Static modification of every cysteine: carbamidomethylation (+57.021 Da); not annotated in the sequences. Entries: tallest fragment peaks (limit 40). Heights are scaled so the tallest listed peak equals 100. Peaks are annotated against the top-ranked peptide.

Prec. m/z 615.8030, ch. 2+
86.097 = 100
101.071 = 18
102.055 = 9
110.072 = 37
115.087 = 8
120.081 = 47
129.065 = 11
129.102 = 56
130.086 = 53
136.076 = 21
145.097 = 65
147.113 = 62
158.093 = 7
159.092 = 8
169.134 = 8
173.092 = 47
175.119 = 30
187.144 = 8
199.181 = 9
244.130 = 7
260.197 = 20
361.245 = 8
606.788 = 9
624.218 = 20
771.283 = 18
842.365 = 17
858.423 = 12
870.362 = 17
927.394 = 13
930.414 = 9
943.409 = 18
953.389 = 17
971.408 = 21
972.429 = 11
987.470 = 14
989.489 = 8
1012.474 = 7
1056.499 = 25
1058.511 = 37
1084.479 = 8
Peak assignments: y(1) +K = 147.11; y(2) +L = 260.20; y(3) +T = 361.25; y(7) = 858.42; y(8) +E = 987.47; y(9) +A = 1058.51; b(2) +TA = 173.09; b(3) +A = 244.13; b(6) +END(+21.98) = 624.22; b(7) +F = 771.28; b(8) +V = 870.36; b(9) +T = 971.41; b(10) +L = 1084.48; y(1)-H2O = 129.10; y(1)-NH3 = 130.09; b(9)-H2O = 953.39; a(2) = 145.10; a(8) = 842.37; a(9) = 943.41; a(10) = 1056.50; precursor-H2O^2 = 606.79; immonium L/I = 86.10; immonium E = 102.06; immonium F = 120.08
Proposed peptide: TAAENDFVTLK with a sodium ion in place of a proton (+21.982 Da) (unlocalised)
Assignment confidence: 90%
Neutral mass: 1229.591 Da

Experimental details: The sample was sourced from Plasmodium falciparum 3D7. Experimental condition: material: asexual blood-stage parasites (saponin-isolated); genotype: PfCullin-2-cDDHA knock-in (HA-tagged); treatment: bait PfCullin-2-HA; extract: anti-HA immunoprecipitate. Cleavage enzyme: trypsin. Acquisition: HCD on Q Exactive HF.